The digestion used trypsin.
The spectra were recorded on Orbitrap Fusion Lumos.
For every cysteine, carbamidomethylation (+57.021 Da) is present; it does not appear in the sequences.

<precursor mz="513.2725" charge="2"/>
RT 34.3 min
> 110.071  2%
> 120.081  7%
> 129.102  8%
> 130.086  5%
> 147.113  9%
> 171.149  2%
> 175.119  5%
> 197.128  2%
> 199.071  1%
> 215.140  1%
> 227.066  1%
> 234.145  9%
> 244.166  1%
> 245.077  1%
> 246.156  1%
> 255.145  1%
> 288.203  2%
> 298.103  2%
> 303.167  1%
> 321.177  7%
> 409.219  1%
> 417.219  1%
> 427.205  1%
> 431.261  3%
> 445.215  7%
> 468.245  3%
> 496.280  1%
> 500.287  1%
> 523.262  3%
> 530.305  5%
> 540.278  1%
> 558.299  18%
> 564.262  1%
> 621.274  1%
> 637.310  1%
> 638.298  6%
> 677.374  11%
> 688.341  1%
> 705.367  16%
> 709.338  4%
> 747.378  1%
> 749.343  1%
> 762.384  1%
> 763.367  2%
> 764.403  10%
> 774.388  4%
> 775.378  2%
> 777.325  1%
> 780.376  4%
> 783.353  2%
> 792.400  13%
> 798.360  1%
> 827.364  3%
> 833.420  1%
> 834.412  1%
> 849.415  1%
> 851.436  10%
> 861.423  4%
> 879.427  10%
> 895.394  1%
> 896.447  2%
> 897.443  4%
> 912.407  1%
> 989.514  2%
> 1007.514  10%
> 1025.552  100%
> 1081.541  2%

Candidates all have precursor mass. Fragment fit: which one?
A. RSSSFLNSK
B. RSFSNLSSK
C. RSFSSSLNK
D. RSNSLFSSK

Select D (RSNSLFSSK). How many b and y ions match? 4 for A, 6 for B, 2 for C and 9 for D.

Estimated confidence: very high, 99%
Peak labels:
- F immonium, 120.081
- y1-H2O, 129.102
- y1-NH3, 130.086
- y1, 147.113
- y2, 234.145
- y3-H2O, 303.167
- y3, 321.177
- a4, 417.219
- b4-H2O, 427.205
- b4, 445.215
- y4, 468.245
- a5, 530.305
- b5, 558.299
- a6, 677.374
- b6-NH3, 688.341
- b6, 705.367
- a7, 764.403
- b7-H2O, 774.388
- b7-NH3, 775.378
- b7, 792.400
- a8, 851.436
- b8-H2O, 861.423
- b8, 879.427